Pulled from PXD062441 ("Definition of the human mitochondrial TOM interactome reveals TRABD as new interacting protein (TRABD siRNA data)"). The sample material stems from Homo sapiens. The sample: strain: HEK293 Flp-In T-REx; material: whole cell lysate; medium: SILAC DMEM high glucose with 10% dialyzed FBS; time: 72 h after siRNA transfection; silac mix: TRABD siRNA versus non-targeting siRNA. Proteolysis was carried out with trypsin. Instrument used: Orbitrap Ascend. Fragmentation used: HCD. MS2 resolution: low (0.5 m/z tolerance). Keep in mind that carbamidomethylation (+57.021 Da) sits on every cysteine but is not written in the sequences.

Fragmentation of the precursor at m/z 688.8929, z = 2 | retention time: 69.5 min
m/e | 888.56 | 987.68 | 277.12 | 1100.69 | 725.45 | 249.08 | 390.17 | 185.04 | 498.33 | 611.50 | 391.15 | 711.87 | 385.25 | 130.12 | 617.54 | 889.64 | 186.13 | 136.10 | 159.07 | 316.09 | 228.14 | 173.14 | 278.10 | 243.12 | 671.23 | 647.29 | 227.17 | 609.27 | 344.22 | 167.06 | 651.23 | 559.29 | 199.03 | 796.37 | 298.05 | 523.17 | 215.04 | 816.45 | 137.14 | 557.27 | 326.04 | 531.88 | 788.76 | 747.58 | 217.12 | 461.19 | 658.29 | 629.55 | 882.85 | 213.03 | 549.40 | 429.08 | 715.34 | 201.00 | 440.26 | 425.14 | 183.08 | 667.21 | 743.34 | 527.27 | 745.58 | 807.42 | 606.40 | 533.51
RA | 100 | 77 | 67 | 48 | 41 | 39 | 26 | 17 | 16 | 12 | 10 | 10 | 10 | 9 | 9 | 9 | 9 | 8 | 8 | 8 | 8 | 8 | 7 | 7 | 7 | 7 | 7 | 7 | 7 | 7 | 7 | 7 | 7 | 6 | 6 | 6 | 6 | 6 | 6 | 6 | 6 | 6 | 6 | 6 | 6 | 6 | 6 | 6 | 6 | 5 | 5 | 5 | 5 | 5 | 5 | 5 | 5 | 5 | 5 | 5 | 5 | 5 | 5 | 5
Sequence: FEIVYNLLSLR[+10.0083]
Estimated confidence: confident, 99%
Lower-ranked matches: -
Modified residues: a heavy SILAC label on R11 | Elemental formula: C59[13C]6H103N11[15N]4O17 | Theoretical neutral mass: 1375.7739 Da | Matched intensity: 60% | Protein: NADH dehydrogenase [ubiquinone] iron-sulfur protein 3, mitochondrial (NDUFS3, O75489) | Location: 126-136 | Species: Homo sapiens
Assignments: 136.10 is imm(Y), 167.06 is y1-H2O, 185.04 is y1, 249.08 is a2, 277.12 is b2, 385.25 is y3, 390.17 is b3, 461.19 is a4, 498.33 is y4, 611.50 is y5, 725.45 is y6, 888.56 is y7, 889.64 is y7 iso1, 987.68 is y8, 1100.69 is y9